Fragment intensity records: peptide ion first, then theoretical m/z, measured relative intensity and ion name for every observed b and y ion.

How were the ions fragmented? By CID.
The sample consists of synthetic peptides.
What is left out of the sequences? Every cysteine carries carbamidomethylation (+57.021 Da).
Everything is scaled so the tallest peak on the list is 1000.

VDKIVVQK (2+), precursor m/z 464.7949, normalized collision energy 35
147.113 : 67 (y1)
215.103 : 44 (b2)
228.644 : 22 (b4 2+)
275.171 : 44 (y2)
327.713 : 44 (b6 2+)
343.198 : 67 (b3)
357.747 : 600 (y6 2+)
374.240 : 133 (y3)
415.261 : 378 (y7 2+)
456.282 : 1000 (b4)
473.308 : 244 (y4)
555.350 : 133 (b5)
586.392 : 378 (y5)
654.419 : 178 (b6)
714.487 : 178 (y6)
782.477 : 89 (b7)
829.514 : 44 (y7)

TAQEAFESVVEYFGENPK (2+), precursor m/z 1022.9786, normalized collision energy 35
358.208 : 150 (y3)
430.193 : 30 (b4)
487.251 : 50 (y4)
501.230 : 70 (b5)
544.273 : 320 (y5)
591.295 : 10 (y10 2+)
634.812 : 10 (y11 2+)
648.299 : 90 (b6)
691.341 : 380 (y6)
699.333 : 20 (y12 2+)
772.867 : 30 (y13 2+)
777.341 : 180 (b7)
808.386 : 20 (y14 2+)
854.404 : 540 (y7)
864.373 : 90 (b8)
936.936 : 190 (y16 2+)
963.442 : 260 (b9)
972.455 : 70 (y17 2+)
983.447 : 960 (y8)
1062.510 : 220 (b10)
1082.515 : 1000 (y9)
1181.584 : 210 (y10)
1191.553 : 210 (b11)
1268.616 : 450 (y11)
1354.616 : 170 (b12)
1397.658 : 320 (y12)
1501.685 : 180 (b13)
1544.727 : 200 (y13)
1558.706 : 50 (b14)
1615.764 : 60 (y14)
1687.749 : 200 (b15)
1744.807 : 50 (y15)
1801.792 : 110 (b16)
1872.865 : 20 (y16)

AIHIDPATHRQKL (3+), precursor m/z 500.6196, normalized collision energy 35
322.187 : 73 (b3)
341.211 : 12 (y5 2+)
391.735 : 37 (y6 2+)
410.222 : 85 (b8 2+)
427.254 : 12 (y7 2+)
435.271 : 85 (b4)
475.780 : 1000 (y8 2+)
478.751 : 24 (b9 2+)
533.294 : 61 (y9 2+)
550.298 : 293 (b5)
589.836 : 293 (y10 2+)
658.365 : 305 (y11 2+)
681.415 : 12 (y5)
684.878 : 24 (b12 2+)